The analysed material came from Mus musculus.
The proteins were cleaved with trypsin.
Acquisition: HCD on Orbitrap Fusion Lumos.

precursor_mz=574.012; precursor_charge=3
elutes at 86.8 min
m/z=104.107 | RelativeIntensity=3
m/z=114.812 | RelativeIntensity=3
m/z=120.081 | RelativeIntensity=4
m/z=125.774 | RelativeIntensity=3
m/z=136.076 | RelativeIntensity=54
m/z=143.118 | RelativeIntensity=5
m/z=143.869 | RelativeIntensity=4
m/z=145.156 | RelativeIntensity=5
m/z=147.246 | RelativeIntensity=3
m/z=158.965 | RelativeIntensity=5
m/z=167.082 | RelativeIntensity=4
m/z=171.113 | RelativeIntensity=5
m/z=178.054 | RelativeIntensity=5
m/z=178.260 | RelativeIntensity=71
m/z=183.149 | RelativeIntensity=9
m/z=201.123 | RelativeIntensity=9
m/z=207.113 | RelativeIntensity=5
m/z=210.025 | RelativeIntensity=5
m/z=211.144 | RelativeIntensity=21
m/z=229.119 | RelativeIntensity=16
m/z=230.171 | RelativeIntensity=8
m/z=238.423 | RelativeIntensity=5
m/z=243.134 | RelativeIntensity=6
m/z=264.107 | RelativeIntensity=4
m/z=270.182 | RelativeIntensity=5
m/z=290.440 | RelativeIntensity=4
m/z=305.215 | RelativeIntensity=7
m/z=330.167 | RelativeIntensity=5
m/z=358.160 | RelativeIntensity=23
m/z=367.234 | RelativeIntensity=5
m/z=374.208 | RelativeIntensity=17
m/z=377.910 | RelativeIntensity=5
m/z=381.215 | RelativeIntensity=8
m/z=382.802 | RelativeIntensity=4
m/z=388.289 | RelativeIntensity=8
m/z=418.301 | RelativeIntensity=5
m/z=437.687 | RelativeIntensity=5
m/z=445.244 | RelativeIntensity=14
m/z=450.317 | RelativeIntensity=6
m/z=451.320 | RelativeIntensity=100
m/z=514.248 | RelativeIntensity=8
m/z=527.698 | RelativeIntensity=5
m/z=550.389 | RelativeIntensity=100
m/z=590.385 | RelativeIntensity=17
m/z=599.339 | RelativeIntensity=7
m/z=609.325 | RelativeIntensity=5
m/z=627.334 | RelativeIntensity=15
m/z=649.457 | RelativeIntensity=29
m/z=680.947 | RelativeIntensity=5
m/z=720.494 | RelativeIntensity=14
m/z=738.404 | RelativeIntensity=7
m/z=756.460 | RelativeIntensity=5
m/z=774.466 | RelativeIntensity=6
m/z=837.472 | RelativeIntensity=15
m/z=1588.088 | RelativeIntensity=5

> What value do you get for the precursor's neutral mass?
The neutral mass is 1719.014 Da, from (m/z − 1.00728) × 3.

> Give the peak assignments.
451.32 [y1 +K[TMTpro]]; 550.39 [y2 +V]; 649.46 [y3 +V]; 720.49 [y4 +A]; 229.12 [b2 +LD]; 358.16 [b3 +E]; 627.33 [b6 +LGV]; 837.47 [b8 +PL]; 609.33 [b6-18]; 201.12 [a2]; 330.17 [a3]; 599.34 [a6]; 143.12 [int. LG-28]; 171.11 [int. LG]; 183.15 [int. PL-28]; 211.14 [int. PL]; 243.13 [int. EL]; 270.18 [int. LGV]; 367.23 [int. LGVP]; 374.21 [int. PLY]; 445.24 [int. PLYA]; 136.08 [imm. Y]; 305.22 [tag ion]

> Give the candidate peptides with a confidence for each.
LDELGVPLYAVVK[TMTpro]
Estimated probability: 0.99
Close rivals: -